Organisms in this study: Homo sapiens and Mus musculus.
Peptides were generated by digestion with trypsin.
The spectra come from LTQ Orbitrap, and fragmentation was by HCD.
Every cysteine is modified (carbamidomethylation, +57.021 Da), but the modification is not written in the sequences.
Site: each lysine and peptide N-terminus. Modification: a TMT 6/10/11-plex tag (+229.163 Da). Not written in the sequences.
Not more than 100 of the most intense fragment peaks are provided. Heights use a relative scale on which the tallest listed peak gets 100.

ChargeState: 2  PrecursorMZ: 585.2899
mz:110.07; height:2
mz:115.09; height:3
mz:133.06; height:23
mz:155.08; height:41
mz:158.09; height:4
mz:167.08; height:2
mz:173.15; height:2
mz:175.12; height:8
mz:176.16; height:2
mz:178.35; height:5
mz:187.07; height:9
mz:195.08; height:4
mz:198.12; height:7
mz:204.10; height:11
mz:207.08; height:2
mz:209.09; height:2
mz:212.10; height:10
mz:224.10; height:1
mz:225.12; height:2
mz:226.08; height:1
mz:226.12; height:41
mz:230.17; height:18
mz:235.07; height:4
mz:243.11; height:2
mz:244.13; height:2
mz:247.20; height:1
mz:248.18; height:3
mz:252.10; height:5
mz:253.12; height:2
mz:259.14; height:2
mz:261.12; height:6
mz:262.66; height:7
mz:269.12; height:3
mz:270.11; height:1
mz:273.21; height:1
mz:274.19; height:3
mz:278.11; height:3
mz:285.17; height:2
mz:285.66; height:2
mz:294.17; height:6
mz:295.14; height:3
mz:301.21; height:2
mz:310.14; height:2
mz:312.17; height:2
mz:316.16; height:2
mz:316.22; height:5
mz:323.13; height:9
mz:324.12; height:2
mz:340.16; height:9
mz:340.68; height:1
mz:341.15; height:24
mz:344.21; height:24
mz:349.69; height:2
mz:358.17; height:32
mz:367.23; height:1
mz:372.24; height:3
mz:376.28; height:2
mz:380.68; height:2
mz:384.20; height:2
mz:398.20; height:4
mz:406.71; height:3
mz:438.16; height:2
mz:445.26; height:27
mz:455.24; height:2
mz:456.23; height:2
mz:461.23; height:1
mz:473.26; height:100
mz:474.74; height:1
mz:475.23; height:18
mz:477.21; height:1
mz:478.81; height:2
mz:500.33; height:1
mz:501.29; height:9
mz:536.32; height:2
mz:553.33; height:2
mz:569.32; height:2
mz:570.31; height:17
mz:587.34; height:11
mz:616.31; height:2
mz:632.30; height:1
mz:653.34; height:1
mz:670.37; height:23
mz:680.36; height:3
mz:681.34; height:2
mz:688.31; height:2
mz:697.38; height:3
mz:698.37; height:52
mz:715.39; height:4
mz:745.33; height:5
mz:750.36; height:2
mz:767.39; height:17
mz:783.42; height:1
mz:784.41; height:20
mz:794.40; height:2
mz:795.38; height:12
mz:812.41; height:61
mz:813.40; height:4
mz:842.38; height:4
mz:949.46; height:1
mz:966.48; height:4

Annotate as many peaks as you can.
y1: 133.06
y2: 204.10
y3: 261.12
y4: 358.17
b1: 344.21
b2: 473.26
b3: 570.31
b4: 698.37
b5: 812.41
b7: 966.48
y2-NH3: 187.07
y3-H2O: 243.11
y4-H2O: 340.16
y4-NH3: 341.15
b2-H2O: 455.24
b2-NH3: 456.23
b4-H2O: 680.36
b4-NH3: 681.34
b5-H2O: 794.40
b5-NH3: 795.38
b7-NH3: 949.46
a1: 316.22
a2: 445.26
a4: 670.37
a5: 784.41
internal PG: 155.08
internal PQ-CO: 198.12
internal NP: 212.10
internal PQ: 226.12
internal NPG: 269.12
cleaved tag: 230.17

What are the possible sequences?
NEPQNPGAN [secure]

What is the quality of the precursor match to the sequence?
Calculated m/z 585.2911 implies an error of -2.0 ppm.